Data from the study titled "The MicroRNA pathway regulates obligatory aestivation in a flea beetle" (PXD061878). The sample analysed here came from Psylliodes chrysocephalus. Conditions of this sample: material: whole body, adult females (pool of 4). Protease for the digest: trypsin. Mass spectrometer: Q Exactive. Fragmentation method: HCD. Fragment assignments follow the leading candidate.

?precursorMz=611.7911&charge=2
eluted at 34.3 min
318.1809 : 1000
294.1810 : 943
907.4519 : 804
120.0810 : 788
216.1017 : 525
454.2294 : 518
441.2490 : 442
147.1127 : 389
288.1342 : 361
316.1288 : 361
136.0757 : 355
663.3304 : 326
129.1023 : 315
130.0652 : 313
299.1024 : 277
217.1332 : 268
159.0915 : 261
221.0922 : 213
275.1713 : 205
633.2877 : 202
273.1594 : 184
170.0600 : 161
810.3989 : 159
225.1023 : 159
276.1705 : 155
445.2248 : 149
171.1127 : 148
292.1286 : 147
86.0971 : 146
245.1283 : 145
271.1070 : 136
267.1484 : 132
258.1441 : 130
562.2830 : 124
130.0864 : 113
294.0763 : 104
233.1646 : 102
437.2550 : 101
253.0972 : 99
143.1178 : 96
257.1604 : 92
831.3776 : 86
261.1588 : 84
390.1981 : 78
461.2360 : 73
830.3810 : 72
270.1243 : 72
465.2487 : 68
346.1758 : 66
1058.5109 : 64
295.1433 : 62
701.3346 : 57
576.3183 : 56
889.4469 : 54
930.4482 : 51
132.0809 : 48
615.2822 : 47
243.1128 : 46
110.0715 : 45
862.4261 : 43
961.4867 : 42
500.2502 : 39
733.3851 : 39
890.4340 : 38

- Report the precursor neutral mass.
  Result 1221.568 Da; calc: (m/z − 1.00728) × 2.

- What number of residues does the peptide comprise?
  The peptide is 10 residues long.

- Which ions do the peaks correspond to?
  y(1)+ +K = 147.1127, y(2)+ +Q = 275.1713, y(3)+ +D = 390.1981, y(4)+ +A = 461.2360, y(5)+ +T = 562.2830, y(6)+ +T = 663.3304, y(7)+ +F = 810.3989, y(8)+ +P = 907.4519, y(8)++ = 454.2294, b(2)+ +WE = 316.1288, y(1)-H2O+ = 129.1023, y(1)-NH3+ = 130.0864, y(2)-H2O+ = 257.1604, y(2)-NH3+ = 258.1441, y(8)-H2O+ = 889.4469, y(8)-H2O++ = 445.2248, a(2)+ = 288.1342, int. PFT = 346.1758, int. PFTTAD = 633.2877, imm(F) = 120.0810, imm(W) = 159.0915

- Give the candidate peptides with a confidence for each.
  WEPFTTADQK
Match confidence: 99%

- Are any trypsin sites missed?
  No.

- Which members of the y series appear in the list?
  y1, y2, y3, y4, y5, y6, y7 and y8.